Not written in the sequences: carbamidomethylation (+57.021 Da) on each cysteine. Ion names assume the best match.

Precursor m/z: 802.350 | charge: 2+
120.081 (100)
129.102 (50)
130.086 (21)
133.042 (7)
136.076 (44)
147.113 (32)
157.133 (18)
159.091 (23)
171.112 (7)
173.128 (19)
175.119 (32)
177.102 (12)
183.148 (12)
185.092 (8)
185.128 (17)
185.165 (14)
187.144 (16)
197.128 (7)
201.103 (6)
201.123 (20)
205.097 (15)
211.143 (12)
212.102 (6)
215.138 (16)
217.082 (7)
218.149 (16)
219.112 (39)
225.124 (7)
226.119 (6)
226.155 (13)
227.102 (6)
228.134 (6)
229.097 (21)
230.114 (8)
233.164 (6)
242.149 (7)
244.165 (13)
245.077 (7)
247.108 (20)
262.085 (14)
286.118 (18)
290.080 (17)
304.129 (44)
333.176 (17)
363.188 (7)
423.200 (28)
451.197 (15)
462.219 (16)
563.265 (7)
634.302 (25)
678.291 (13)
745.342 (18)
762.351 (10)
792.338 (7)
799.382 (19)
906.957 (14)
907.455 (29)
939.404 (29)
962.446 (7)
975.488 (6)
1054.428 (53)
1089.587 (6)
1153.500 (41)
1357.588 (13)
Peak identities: immonium F at 120.081, y1-H2O+ at 129.102, y1-NH3+ at 130.086, y1+ at 147.113, int FG-CO at 177.102, y2-NH3+ at 201.123, int FG at 205.097, int SE at 217.082, y2+ at 218.149, a2+ at 219.112, b2-H2O+ at 229.097, int ED at 245.077, b2+ at 247.108, b3-H2O+ at 286.118, b3+ at 304.129, y3+ at 333.176, a4+ at 423.200, b4+ at 451.197, y4+ at 462.219, y6+ at 678.291, y7+ at 792.338, y8+ at 939.404, y9+ at 1054.428, y10+ at 1153.500, y12+ at 1357.588
Candidate peptides:
  [Acetyl]-GFGFVDFNSEEDAK, 99%
Modifications: acetylation on the N-terminus | Chemical formula: C72H98N16O26 | Monoisotopic mass: 1602.6838 Da | Backbone bonds with an ion: 11 of 13 | From protein: Nucleolin (NCL, P19338) | Residues: 611-624 | Neutral mass: 1602.685 Da | Stretches of unproven order: G1-F2, S9-E10

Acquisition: Sample from Homo sapiens. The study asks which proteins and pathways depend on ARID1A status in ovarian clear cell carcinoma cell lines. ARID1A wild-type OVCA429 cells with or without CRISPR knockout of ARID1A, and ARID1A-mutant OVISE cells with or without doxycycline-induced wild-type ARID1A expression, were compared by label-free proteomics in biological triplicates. Sample details: material: cultured cells; medium: RPMI 1640 with 10% fetal calf serum. Protease: trypsin. Ion dissociation was performed by HCD.